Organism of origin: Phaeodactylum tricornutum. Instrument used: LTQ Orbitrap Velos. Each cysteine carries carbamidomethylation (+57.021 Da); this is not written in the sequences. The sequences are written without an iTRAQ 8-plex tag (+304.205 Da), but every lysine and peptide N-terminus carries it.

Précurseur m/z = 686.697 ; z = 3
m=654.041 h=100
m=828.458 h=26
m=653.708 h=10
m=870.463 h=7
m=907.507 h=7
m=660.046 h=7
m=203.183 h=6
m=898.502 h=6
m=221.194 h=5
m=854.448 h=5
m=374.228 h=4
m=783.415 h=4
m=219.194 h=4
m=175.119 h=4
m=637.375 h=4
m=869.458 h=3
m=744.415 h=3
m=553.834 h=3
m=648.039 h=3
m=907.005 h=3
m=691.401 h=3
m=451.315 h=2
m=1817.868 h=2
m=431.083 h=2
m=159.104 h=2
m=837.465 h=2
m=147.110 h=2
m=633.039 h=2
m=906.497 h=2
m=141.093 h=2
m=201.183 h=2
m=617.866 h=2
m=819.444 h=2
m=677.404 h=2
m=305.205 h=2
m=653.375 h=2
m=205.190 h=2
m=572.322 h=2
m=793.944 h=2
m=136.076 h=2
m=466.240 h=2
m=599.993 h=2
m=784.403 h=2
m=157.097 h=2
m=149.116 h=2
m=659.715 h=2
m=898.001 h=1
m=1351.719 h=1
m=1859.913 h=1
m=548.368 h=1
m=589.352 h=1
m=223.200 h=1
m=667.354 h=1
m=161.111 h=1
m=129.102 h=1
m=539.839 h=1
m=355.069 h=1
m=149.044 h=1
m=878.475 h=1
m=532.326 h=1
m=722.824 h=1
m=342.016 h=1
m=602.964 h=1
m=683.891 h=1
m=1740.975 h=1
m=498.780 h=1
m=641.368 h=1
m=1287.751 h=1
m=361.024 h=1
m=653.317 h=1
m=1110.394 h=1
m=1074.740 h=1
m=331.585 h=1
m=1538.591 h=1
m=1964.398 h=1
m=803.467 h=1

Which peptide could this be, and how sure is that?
{"S[+79.9663]VSNKAGFIFGSR": 0.90, "SVS[+79.9663]NKAGFIFGSR": 0.10}
The fragments leave the site open.

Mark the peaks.
ion	m/z
y1	175.119
y4	466.240
y7	783.415
y8	854.448
y11^2+	744.415
y12^2+	793.944
b10^2+	870.463
b5-H3PO4^2+	553.834
b6-H3PO4^2+	589.352
b7-H3PO4^2+	617.866
b8-H3PO4^2+	691.401
parent-H3PO4^3+	654.041

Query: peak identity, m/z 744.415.
The identity of the m/z 744.415 peak is y11^2+: the last 11 residues (SNKAGFIFGSR), charge 2+.

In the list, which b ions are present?
b10.

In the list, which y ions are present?
y1, y4, y7, y8, y11 and y12.